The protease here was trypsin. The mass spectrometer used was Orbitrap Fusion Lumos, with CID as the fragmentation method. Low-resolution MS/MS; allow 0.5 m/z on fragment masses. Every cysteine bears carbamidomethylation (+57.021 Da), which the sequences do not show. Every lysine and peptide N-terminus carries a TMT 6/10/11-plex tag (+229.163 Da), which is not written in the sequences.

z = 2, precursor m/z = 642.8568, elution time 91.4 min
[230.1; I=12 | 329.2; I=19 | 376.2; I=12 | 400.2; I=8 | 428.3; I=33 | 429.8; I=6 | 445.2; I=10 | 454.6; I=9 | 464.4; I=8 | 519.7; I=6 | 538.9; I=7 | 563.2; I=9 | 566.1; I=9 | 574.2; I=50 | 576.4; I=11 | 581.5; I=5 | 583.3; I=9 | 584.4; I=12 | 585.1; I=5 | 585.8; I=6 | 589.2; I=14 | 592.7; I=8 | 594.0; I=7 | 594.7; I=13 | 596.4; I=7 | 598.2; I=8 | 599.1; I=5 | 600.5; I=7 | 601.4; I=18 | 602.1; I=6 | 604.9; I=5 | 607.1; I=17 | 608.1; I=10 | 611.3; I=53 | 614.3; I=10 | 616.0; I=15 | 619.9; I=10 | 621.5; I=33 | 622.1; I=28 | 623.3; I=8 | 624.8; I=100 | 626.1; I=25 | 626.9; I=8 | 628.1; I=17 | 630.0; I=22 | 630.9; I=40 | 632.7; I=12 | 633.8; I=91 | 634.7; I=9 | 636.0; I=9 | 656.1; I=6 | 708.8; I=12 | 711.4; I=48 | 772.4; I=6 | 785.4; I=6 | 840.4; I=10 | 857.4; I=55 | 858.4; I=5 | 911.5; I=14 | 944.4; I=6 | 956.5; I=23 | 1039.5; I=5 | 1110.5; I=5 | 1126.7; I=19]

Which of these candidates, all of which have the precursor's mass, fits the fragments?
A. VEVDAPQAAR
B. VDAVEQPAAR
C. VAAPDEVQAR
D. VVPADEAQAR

The answer is D.

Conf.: almost certain
Peak identities: {"633.8": "precursor-H2O++", "857.4": "y8", "574.2": "y5", "711.4": "b5", "428.3": "b2", "956.5": "y9", "329.2": "b1", "911.5": "b7", "840.4": "b6", "445.2": "y4", "596.4": "b4", "1110.5": "b9", "858.4": "y8 iso1", "1039.5": "b8"}